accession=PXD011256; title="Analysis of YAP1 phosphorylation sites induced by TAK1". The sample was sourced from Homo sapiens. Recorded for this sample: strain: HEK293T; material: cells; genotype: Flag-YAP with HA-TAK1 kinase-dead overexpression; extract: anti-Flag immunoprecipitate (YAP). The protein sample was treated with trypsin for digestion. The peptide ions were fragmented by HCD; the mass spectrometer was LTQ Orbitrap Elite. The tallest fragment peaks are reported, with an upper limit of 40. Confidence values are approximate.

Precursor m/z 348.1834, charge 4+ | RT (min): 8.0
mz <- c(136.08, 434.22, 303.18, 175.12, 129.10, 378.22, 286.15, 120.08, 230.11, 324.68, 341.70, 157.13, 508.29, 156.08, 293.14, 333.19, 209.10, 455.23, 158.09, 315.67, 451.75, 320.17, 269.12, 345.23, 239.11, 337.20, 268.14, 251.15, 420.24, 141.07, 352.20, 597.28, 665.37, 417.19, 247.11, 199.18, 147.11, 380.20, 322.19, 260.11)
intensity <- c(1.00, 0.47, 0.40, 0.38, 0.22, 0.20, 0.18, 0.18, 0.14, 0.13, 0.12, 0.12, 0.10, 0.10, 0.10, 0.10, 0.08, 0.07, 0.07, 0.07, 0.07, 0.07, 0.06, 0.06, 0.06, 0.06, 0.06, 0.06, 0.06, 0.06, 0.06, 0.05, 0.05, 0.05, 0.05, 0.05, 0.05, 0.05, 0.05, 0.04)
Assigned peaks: 175.12: y1; 303.18: y2; 434.22: y3; 597.28: y4; 337.20: b3; 665.37: b6; 333.19: b6++; 158.09: y1-NH3; 286.15: y2-NH3; 417.19: y3-NH3; 320.17: b3-NH3; 324.68: b6-NH3++; 209.10: int(AH); 251.15: int(HL); 260.11: int(MQ); 322.19: int(AHL); 352.20: int(HLT); 136.08: immonium Y
Leading candidate: KAHLTNQYMQR 0.99
Modified residues: none | Elemental formula: C59H96N20O17S | Bonds covered: 6 of 10 | Measured neutral mass: 1388.704 Da